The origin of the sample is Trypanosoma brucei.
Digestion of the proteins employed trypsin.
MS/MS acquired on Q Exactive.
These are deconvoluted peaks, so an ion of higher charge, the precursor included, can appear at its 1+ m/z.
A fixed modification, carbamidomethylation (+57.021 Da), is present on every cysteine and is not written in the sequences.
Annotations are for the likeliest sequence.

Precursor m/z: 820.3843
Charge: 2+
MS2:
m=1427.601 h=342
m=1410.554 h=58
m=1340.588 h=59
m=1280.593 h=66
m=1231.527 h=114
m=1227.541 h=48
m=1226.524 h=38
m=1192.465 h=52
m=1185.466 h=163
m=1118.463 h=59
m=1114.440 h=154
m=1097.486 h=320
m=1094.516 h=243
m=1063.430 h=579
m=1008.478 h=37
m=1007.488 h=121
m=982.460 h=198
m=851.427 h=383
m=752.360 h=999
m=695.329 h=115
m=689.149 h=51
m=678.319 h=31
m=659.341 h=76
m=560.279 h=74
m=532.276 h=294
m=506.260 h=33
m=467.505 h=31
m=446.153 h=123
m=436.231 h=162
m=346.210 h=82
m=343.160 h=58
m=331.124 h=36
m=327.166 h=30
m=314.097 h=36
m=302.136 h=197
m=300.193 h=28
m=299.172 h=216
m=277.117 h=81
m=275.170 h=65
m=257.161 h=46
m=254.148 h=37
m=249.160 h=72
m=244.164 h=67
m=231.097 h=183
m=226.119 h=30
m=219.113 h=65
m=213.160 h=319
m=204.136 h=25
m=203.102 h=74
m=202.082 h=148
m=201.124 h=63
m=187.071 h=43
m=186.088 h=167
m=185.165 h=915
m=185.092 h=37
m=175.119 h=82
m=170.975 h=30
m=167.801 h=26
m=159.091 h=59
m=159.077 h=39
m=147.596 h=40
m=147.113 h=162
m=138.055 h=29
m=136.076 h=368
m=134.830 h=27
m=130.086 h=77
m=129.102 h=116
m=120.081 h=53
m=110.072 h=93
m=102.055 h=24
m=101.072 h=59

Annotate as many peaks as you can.
147.113 y1 +K | 275.170 y2 +Q | 346.210 y3 +A | 532.276 y5 +GE | 695.329 y6 +Y | 752.360 y7 +G | 851.427 y8 +V | 982.460 y9 +M | 1097.486 y10 +D | 1226.524 y11 +E | 1340.588 y12 +N | 1427.601 y13 +S | 213.160 b2 +VI | 300.193 b3 +S | 129.102 y1-H2O | 130.086 y1-NH3 | 257.161 y2-H2O | 678.319 y6-NH3 | 185.165 a2 | 159.077 int(GE-CO) | 187.071 int(GE) | 201.124 int(IS) | 202.082 int(SN) | 331.124 int(SNE) | 446.153 int(SNED) | 101.072 imm Q | 102.055 imm E | 136.076 imm Y

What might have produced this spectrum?
VISNEDMVGYGEAQK
Confidence: 99%